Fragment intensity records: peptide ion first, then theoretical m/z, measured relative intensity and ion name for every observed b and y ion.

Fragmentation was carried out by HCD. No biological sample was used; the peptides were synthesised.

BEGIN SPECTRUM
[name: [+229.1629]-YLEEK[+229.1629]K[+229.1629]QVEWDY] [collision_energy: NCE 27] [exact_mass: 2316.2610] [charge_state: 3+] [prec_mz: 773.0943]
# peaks
182.081 -- 0.12 y1
393.234 -- 0.25 b1
506.318 -- 0.12 b2
561.334 -- 0.25 b5^2
635.360 -- 0.37 b3
739.963 -- 0.37 b6^2
764.403 -- 1.00 b4
777.440 -- 0.75 y8^2
803.992 -- 0.50 b7^2
841.961 -- 0.75 y9^2
853.526 -- 0.37 b8^2
906.483 -- 0.37 y10^2
918.048 -- 0.87 b9^2
963.025 -- 0.75 y11^2
1011.087 -- 0.12 b10^2
1196.615 -- 0.12 y7
END SPECTRUM

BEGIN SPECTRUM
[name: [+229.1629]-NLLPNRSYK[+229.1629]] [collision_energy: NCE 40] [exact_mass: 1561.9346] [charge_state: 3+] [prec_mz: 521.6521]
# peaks
344.213 -- 0.59 b1
376.276 -- 0.40 y1
391.740 -- 0.04 y4^2
448.761 -- 0.01 y5^2
457.297 -- 1.00 b2
469.293 -- 0.11 b6^2
497.288 -- 0.16 y6^2
512.809 -- 0.03 b7^2
539.339 -- 0.28 y2
553.830 -- 0.15 y7^2
570.381 -- 0.79 b3
594.340 -- 0.03 b8^2
610.372 -- 0.36 y8^2
626.371 -- 0.41 y3
781.477 -- 0.05 b5
782.472 -- 0.04 y4
896.515 -- 0.01 y5
993.568 -- 0.11 y6
1106.652 -- 0.05 y7
1187.673 -- 0.01 b8
1219.736 -- 0.02 y8
END SPECTRUM

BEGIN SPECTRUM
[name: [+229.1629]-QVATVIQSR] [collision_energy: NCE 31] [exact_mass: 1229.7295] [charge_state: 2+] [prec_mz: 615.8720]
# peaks
175.119 -- 0.50 y1
358.229 -- 0.70 b1
457.297 -- 0.30 b2
528.334 -- 0.30 b3
602.362 -- 0.10 y5
629.382 -- 0.40 b4
703.410 -- 0.20 y6
728.450 -- 0.80 b5
774.447 -- 0.70 y7
841.534 -- 0.60 b6
873.515 -- 1.00 y8
969.593 -- 0.30 b7
1056.625 -- 0.30 b8
END SPECTRUM

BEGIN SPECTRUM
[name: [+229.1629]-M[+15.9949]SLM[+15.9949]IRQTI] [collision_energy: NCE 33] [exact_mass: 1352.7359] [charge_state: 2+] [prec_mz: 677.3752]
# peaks
233.150 -- 1.00 y2
377.206 -- 1.00 b1
497.275 -- 1.00 b6^2
977.545 -- 1.00 y8
END SPECTRUM

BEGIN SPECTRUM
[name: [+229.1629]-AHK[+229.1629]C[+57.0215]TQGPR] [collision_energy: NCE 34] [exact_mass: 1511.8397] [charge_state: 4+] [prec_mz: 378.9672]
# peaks
136.589 -- 0.05 y2^2
175.119 -- 0.78 y1
219.637 -- 0.92 b2^2
265.846 -- 0.14 b3^3
272.172 -- 0.19 y2
301.207 -- 0.67 b1
319.190 -- 0.08 b4^3
329.193 -- 0.58 y3
359.201 -- 0.04 y7^3
398.266 -- 1.00 b3^2
438.266 -- 0.19 b2
457.252 -- 0.33 y4
478.281 -- 0.07 b4^2
528.805 -- 0.03 b5^2
538.298 -- 0.09 y7^2
558.299 -- 0.26 y5
718.330 -- 0.17 y6
END SPECTRUM

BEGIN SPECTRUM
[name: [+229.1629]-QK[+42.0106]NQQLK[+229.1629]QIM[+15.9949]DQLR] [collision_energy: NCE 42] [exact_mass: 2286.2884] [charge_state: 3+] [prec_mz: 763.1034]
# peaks
175.119 -- 0.67 y1
264.671 -- 0.03 b2^2
288.203 -- 0.07 y2
321.692 -- 0.05 b3^2
358.229 -- 0.42 b1
385.722 -- 0.07 b4^2
416.262 -- 1.00 y3
449.751 -- 0.04 b5^2
528.334 -- 0.33 b2
531.289 -- 0.14 y4
642.377 -- 0.28 b3
684.922 -- 0.26 b7^2
748.951 -- 0.20 b8^2
770.436 -- 0.22 b4
805.493 -- 0.03 b9^2
898.494 -- 0.22 b5
1011.578 -- 0.16 b6
END SPECTRUM

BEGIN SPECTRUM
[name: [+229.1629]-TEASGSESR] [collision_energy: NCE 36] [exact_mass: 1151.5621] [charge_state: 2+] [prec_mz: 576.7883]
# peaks
175.119 -- 0.18 y1
262.151 -- 1.00 y2
460.260 -- 0.16 b2
531.298 -- 0.15 b3
618.330 -- 0.14 b4
675.351 -- 0.14 b5
693.316 -- 0.17 y7
762.383 -- 0.29 b6
822.359 -- 0.10 y8
891.426 -- 0.78 b7
978.458 -- 0.13 b8
END SPECTRUM

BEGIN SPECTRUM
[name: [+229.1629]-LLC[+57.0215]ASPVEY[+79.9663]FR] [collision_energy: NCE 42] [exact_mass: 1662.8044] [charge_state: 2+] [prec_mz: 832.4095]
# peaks
175.119 -- 0.55 y1
322.187 -- 0.11 y2
343.254 -- 1.00 b1
456.338 -- 0.44 b2
565.217 -- 0.23 y3
616.369 -- 0.34 b3
687.406 -- 0.23 b4
694.260 -- 0.07 y4
774.438 -- 0.42 b5
890.381 -- 0.24 y6
970.559 -- 0.07 b7
977.413 -- 0.10 y7
1048.450 -- 0.09 y8
1099.602 -- 0.06 b8
1208.481 -- 0.08 y9
1321.565 -- 0.09 y10
1489.700 -- 0.04 b10
END SPECTRUM

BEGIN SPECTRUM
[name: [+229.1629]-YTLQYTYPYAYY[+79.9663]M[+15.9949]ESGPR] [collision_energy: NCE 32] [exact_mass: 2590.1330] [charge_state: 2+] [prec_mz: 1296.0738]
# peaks
175.119 -- 0.10 y1
272.172 -- 0.11 y2
329.193 -- 0.22 y3
393.234 -- 0.57 b1
416.225 -- 0.35 y4
494.281 -- 0.54 b2
545.268 -- 0.06 y5
607.365 -- 0.63 b3
735.424 -- 1.00 b4
898.487 -- 0.63 b5
999.535 -- 0.83 b6
1098.396 -- 0.11 y8
1162.598 -- 0.71 b7
1169.433 -- 0.08 y9
1422.714 -- 0.13 b9
1429.549 -- 0.48 y11
1493.751 -- 0.10 b10
1592.613 -- 0.11 y12
1693.660 -- 0.09 y13
1856.724 -- 0.09 y14
END SPECTRUM

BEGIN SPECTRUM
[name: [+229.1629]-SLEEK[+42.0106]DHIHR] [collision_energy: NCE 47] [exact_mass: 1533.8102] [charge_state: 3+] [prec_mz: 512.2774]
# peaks
175.119 -- 1.00 y1
281.664 -- 0.08 y4^2
312.178 -- 0.38 y2
317.202 -- 0.42 b1
425.262 -- 0.27 y3
430.286 -- 0.38 b2
559.329 -- 0.37 b3
562.321 -- 0.28 y4
677.348 -- 0.08 y5
688.371 -- 0.17 b4
858.477 -- 0.04 b5
973.504 -- 0.16 b6
END SPECTRUM

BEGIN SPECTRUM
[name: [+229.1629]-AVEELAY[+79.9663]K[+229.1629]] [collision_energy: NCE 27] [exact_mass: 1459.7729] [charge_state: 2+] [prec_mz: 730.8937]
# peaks
301.207 -- 1.00 b1
376.276 -- 0.44 y1
400.276 -- 0.99 b2
529.318 -- 0.88 b3
619.305 -- 0.43 y2
658.361 -- 0.93 b4
690.343 -- 0.67 y3
771.445 -- 0.58 b5
803.427 -- 0.75 y4
842.482 -- 0.33 b6
932.469 -- 0.22 y5
1061.512 -- 0.23 y6
1085.512 -- 0.11 b7
1160.580 -- 0.27 y7
END SPECTRUM

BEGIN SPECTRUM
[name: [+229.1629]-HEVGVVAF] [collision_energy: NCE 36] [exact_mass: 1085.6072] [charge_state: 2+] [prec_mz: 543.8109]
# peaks
166.086 -- 0.27 y1
237.123 -- 0.14 y2
326.684 -- 0.44 b4^2
367.229 -- 0.12 b1
376.219 -- 0.12 b5^2
425.753 -- 0.01 b6^2
496.272 -- 0.23 b2
595.340 -- 0.18 b3
652.362 -- 1.00 b4
751.430 -- 0.73 b5
850.498 -- 0.12 b6
921.536 -- 0.02 b7
END SPECTRUM